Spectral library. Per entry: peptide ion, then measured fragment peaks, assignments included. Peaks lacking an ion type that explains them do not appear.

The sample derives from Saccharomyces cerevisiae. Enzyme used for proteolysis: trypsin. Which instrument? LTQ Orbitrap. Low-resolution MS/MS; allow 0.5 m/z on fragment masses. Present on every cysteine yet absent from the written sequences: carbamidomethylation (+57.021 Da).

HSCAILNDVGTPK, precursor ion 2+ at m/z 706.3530
225.20 <34> = b2
244.15 <40> = y2
456.25 <30> = b4
483.35 <71> = y5-H2O
501.38 <125> = y5
569.29 <77> = b5
682.32 <89> = b6
683.25 <44> = b6 M+1
697.48 <999> = prec-H2O^2
730.33 <69> = y7
843.43 <119> = y8
893.44 <57> = b8-H2O
911.60 <192> = b8
912.48 <44> = b8 M+1
956.64 <74> = y9
1027.70 <91> = y10
1150.59 <73> = b11-H2O
1168.53 <108> = b11
1187.54 <138> = y11
1274.61 <78> = y12
Match confidence: 99%

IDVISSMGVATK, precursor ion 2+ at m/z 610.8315
319.24 <158> = y3
328.06 <230> = b3
418.37 <90> = y4
441.28 <172> = b4
475.33 <200> = y5
496.84 <77> = y10^2
510.37 <110> = b5-H2O
528.28 <91> = b5
693.27 <327> = y7
746.33 <66> = b7
780.48 <999> = y8
884.39 <95> = b9-H2O
893.44 <546> = y9
902.47 <190> = b9
992.66 <308> = y10
Match confidence: 99%

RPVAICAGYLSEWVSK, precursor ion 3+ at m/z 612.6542
234.18 <103> = y2
333.25 <73> = y3
384.74 <47> = b7^2
413.38 <88> = b8^2
424.72 <72> = y7^2
494.76 <394> = b9^2
506.53 <60> = y8^2
519.36 <97> = y4
537.38 <107> = b5
551.49 <920> = b10^2
585.82 <79> = b11-H2O^2
595.07 <615> = b11^2
648.40 <210> = y5
650.59 <90> = y11^2 or b12-H2O^2
659.54 <210> = b12^2
697.47 <50> = b6
735.44 <636> = y6
736.51 <106> = y6 M+1
752.60 <285> = b13^2
768.49 <60> = b7
802.09 <999> = b14^2
825.54 <103> = b8
830.45 <54> = y7-H2O
845.69 <518> = b15^2
848.39 <254> = y7
849.47 <82> = y7 M+1
988.43 <164> = b9
1011.50 <62> = y8
1068.58 <46> = y9
Match confidence: 99%

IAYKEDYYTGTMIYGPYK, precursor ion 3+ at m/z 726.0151
407.31 <181> = y3
464.25 <741> = y4
574.38 <193> = b9^2
627.33 <646> = y5
628.43 <109> = y5 M+1
638.46 <135> = y11-H2O^2
644.36 <191> = b11-H2O^2
653.17 <173> = b11^2
740.40 <445> = y6
766.35 <238> = b13-H2O^2
775.27 <413> = b13^2
848.13 <547> = b14-H2O^2
857.06 <999> = b14^2
871.48 <170> = y7
876.56 <243> = b15-H2O^2
883.45 <276> = b7
885.48 <259> = b15^2
972.52 <124> = y8
987.64 <390> = y16-H2O^2
1015.73 <210> = b17^2
1029.55 <207> = y9
1046.40 <449> = b8
1047.54 <117> = b8 M+1
Match confidence: 99%